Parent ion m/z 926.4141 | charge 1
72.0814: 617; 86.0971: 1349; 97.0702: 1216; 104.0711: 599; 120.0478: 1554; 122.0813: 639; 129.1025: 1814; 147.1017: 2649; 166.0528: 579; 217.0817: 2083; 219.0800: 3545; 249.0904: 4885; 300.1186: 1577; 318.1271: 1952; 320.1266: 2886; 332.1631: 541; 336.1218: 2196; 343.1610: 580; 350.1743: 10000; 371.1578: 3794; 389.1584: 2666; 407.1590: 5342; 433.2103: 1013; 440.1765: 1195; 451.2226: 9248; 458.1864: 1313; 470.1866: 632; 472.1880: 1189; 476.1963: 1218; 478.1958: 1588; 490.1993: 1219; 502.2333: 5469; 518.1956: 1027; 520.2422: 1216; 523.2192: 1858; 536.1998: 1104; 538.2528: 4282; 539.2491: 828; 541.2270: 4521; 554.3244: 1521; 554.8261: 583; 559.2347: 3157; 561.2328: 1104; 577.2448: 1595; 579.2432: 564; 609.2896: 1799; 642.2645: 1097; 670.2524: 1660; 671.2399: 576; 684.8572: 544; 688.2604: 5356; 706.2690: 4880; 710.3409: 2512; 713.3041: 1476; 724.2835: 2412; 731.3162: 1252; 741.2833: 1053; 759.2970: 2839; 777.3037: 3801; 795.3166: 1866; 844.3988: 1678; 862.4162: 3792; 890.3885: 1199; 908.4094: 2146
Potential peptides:
  SETASTM(ox)AL | 0.99
Modified residues: oxidation on M7 | Calculated monoisotopic mass: 925.4063 Da | Error: +0.6 ppm | Share of listed intensity explained: 60% | Backbone bonds with an ion: 7 of 8 | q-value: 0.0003 | Precursor neutral mass: 925.407 Da
Assigned peaks: 86.0971 is L/I immonium, 217.0817 is b2, 219.0800 is int. M(ox)A, 249.0904 is int. TM(ox), 318.1271 is b3, 320.1266 is int. TM(ox)A, 332.1631 is y3-H2O, 336.1218 is int. STM(ox), 350.1743 is y3, 371.1578 is b4-H2O, 407.1590 is int. ASTM(ox), 433.2103 is y4-H2O, 451.2226 is y4, 458.1864 is b5-H2O, 476.1963 is b5, 520.2422 is y5-H2O, 538.2528 is y5, 559.2347 is b6-H2O, 577.2448 is b6, 609.2896 is y6, 706.2690 is b7-H2O, 710.3409 is y7, 724.2835 is b7, 731.3162 is b8-CH4SO, 777.3037 is b8-H2O, 795.3166 is b8, 862.4162 is prec-CH4SO, 908.4094 is prec-H2O

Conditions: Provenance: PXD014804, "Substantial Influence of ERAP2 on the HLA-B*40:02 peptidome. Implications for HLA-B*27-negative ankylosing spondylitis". The material is from Homo sapiens. The sample: strain: HMy2.C1R transfected with HLA-B*40:02; material: B lymphoblastoid cells; extract: HLA class I-bound peptides (W6/32 immunoaffinity, acid elution). The peptides were analyzed without enzymatic digestion. Data were collected with HCD fragmentation on Q Exactive.